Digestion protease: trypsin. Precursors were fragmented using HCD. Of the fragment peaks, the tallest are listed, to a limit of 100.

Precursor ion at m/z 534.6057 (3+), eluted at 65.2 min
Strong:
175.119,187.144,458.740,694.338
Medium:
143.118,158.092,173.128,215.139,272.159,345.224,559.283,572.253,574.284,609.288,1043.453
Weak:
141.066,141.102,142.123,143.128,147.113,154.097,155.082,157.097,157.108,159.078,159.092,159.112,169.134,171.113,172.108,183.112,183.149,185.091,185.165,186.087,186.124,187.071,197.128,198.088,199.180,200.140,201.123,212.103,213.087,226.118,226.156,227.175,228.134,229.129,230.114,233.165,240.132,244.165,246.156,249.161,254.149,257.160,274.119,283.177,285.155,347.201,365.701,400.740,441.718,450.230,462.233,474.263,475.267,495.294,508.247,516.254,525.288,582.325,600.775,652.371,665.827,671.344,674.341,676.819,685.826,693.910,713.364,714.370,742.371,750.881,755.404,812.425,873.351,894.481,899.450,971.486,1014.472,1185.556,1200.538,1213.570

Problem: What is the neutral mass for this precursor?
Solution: (m/z − 1.00728) × 3 = 1600.795 Da.

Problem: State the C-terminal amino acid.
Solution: Arginine, written R.

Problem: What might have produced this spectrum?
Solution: TLGLGEDWRGGDVAR (high)

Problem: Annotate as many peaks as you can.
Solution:
143.12: LG-CO internal
157.11: y1-H2O+
158.09: y1-NH3+
159.08: GE-CO internal
159.09: immonium W
171.11: LG internal
175.12: y1+
187.07: GE internal
187.14: a2+
197.13: b2-H2O+
215.14: b2+
228.13: GLG internal
229.13: y2-NH3+
244.17: a3+
246.16: y2+
254.15: b3-H2O+
272.16: b3+
345.22: y3+
365.70: y7++
450.23: y8-NH3++
458.74: y8++
516.25: y9++
600.78: y11-NH3++
609.29: y11++
665.83: y12++
685.83: y13-NH3++
694.34: y13++
713.36: y7-NH3+
742.37: y14-NH3++
750.88: y14++
899.45: y8-NH3+
1014.47: y9-NH3+
1200.54: y11-NH3+

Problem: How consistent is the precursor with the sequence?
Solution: With a calculated m/z of 534.6059, the error comes to -0.3 ppm.

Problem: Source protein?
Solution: procollagen-lysine 5-dioxygenase (PLOD3, F7B3H1), residues 73 to 87.

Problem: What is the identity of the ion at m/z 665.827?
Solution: m/z 665.827, ion y12++, the last 12 residues (LGEDWRGGDVAR), charge 2+.